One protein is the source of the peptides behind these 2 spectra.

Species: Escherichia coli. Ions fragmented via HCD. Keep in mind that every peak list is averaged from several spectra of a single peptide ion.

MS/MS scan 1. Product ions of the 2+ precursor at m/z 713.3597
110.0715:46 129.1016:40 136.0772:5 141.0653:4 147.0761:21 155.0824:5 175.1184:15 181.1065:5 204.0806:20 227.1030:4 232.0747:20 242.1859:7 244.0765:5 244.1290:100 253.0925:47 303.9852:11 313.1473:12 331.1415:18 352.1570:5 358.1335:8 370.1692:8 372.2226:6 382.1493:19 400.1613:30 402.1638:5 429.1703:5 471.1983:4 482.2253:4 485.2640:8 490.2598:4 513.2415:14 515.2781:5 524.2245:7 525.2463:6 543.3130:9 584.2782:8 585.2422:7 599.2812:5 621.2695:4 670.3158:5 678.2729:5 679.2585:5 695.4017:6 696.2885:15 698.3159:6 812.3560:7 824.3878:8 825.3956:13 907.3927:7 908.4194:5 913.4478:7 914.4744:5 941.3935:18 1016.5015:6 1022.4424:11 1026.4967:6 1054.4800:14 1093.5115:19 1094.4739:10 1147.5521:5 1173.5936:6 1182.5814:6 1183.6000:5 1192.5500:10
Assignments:
* 244.1290 = y(2)
* 253.0925 = b(2)
* 110.0715 = imm H
* 400.1613 = b(3)
* 147.0761 = y(1)
* 382.1493 = b(3)-H2O
* 941.3935 = b(9)
* 513.2415 = b(4)
* 1054.4800 = b(10)
* 825.3956 = y(8)-NH3
* 584.2782 = b(5)
* 358.1335 = internal NGGE
* 824.3878 = y(8)-H2O
* 913.4478 = y(9)
* 812.3560 = b(8)
* 242.1859 = internal LK
* 1182.5814 = b(11)
* 1026.4967 = a(10)
* 372.2226 = y(3)
* 698.3159 = b(6)
* 1173.5936 = y(11)
* 670.3158 = a(6)
* 1183.6000 = b(11)+i
* 471.1983 = b(9)(2+)
* 227.1030 = y(2)-NH3
Best candidate: HDFIANGGELKPQ, confident

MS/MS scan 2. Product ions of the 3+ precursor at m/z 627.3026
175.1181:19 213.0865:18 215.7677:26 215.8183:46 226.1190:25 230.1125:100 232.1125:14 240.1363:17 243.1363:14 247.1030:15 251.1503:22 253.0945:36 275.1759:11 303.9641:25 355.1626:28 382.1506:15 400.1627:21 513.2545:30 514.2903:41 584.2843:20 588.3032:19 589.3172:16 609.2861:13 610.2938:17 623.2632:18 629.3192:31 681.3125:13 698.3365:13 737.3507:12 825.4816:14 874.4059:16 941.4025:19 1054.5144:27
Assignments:
* 230.1125 = y(2)
* 253.0945 = b(2)
* 513.2545 = b(4)
* 355.1626 = internal PQE
* 1054.5144 = b(10)
* 226.1190 = internal PQ
* 400.1627 = b(3)
* 584.2843 = b(5)
* 941.4025 = b(9)
* 213.0865 = y(2)-NH3
* 874.4059 = b(16)(2+)
* 382.1506 = b(3)-H2O
* 243.1363 = internal EL
* 698.3365 = b(6)
* 681.3125 = b(6)-NH3
* 737.3507 = b(7)-H2O
Best candidate: HDFIANGGELKPQENPN, confident

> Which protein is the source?
Intermembrane phospholipid transport system lipoprotein MlaA (mlaA, P76506).

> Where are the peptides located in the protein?
HDFIANGGELKPQ (221-233), HDFIANGGELKPQENPN (221-237).

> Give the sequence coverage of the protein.
17/251 residues (7%).